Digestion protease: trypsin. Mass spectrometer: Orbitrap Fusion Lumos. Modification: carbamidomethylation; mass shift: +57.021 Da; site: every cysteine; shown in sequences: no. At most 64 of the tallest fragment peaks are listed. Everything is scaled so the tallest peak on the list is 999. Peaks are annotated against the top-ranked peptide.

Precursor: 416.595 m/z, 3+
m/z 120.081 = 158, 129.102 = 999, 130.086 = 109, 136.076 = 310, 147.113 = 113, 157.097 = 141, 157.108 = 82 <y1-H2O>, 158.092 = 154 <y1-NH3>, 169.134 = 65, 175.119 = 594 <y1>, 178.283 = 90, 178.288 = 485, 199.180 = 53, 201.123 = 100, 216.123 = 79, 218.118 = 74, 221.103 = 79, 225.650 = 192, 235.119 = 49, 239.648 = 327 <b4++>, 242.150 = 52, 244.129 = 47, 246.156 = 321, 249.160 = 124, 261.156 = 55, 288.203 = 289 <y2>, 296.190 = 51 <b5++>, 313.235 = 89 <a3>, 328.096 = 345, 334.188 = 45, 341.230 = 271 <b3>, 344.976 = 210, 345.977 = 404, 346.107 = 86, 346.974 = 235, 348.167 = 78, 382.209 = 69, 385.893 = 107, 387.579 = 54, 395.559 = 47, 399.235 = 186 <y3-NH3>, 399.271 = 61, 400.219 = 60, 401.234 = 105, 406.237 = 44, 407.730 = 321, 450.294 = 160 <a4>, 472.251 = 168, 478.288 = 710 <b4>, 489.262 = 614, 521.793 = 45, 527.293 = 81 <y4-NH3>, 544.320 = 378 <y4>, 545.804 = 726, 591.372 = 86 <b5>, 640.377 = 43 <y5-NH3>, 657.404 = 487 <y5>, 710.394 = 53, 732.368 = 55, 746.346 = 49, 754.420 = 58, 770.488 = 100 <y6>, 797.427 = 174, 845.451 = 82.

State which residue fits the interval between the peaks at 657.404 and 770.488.
A residue mass of 113.084, that of leucine or isoleucine (L/I), matches the observed gap of 113.084.

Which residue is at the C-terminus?
R (arginine).

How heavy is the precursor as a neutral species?
1246.763 Da [(m/z − 1.00728) × 3].

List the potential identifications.
RALHILQQLR - 99%

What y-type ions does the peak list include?
y1, y2, y4, y5 and y6.